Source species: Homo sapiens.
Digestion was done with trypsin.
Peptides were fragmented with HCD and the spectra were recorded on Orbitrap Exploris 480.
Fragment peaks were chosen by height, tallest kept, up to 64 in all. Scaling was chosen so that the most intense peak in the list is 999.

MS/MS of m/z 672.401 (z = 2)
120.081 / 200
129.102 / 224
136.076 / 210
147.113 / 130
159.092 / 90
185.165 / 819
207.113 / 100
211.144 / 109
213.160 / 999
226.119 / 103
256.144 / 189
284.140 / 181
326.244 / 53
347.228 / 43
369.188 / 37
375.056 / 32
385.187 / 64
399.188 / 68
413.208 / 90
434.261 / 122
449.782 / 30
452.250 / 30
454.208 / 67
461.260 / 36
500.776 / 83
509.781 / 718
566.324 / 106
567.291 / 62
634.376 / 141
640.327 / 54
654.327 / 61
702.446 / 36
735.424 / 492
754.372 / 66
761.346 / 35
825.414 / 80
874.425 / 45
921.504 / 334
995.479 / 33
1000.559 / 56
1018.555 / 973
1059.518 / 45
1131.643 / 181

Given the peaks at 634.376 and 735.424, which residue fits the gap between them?
Here the gap is 101.048, a match for threonine (T) with its residue mass of 101.048.

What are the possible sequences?
1. LVLPWTSISSLK - 99%

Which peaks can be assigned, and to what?
147.11 (y1); 347.23 (y3); 434.26 (y4); 634.38 (y6); 735.42 (y7); 921.50 (y8); 461.26 (y8++); 1018.56 (y9); 509.78 (y9++); 1131.64 (y10); 566.32 (y10++); 213.16 (b2); 326.24 (b3); 129.10 (y1-H2O); 452.25 (y8-H2O++); 500.78 (y9-H2O++); 185.17 (a2); 211.14 (int(LP)); 256.14 (int(PW-CO)); 284.14 (int(PW)); 385.19 (int(PWT)); 159.09 (Imm-W)

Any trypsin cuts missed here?
Missed sites: 0.

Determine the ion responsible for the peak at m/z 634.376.
m/z 634.376, ion y6, the last 6 residues (SISSLK), charge 1+.

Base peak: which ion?
m/z 213.160, ion b2, the first 2 residues (LV), charge 1+.